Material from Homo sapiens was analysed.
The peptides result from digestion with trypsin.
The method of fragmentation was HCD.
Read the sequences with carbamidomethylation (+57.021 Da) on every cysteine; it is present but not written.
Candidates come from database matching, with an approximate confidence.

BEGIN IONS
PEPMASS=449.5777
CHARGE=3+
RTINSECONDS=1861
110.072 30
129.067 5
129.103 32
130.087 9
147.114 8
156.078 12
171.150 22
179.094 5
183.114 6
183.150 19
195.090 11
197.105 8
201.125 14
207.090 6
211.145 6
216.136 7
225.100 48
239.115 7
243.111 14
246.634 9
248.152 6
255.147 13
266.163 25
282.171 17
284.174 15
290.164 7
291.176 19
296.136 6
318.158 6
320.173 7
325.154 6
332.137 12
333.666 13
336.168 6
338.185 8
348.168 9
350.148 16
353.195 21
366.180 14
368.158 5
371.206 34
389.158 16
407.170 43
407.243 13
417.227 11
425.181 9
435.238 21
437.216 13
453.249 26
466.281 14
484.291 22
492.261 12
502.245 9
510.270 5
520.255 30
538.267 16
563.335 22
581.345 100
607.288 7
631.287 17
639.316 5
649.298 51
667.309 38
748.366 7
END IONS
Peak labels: 147.114 [y1 +K], 284.174 [y2 +H], 371.206 [y3 +S], 484.291 [y4 +L], 581.345 [y5 +P], 291.176 [y5++], 368.158 [b3 +[+42.0106]-STH], 425.181 [b4 +G], 538.267 [b5 +L], 667.309 [b6 +E], 129.103 [y1-H2O], 130.087 [y1-NH3], 266.163 [y2-H2O], 353.195 [y3-H2O], 466.281 [y4-H2O], 563.335 [y5-H2O], 282.171 [y5-H2O++], 350.148 [b3-H2O], 407.170 [b4-H2O], 520.255 [b5-H2O], 649.298 [b6-H2O], 325.154 [b6-H2O++], 748.366 [b7-H2O], 510.270 [a5], 639.316 [a6], 183.114 [int LS-H2O], 183.150 [int PL-CO], 195.090 [int HG], 197.105 [int SH-CO], 201.125 [int LS], 207.090 [int SH-H2O], 211.145 [int PL], 225.100 [int SH], 239.115 [int TH], 296.136 [int THG], 320.173 [int LSH-H2O], 338.185 [int LSH], 435.238 [int PLSH], 437.216 [int HGLE], 110.072 [Imm-H]
Leading candidate: [+42.0106]-STHGLEVPLSHK
Est. probability: 99%
Competing matches: -
Theoretical neutral mass: 1345.6990 Da
Precursor mass error: +9.1 ppm
Explained intensity: 74%
Cleavages seen: 9 of 11
Organism: Homo sapiens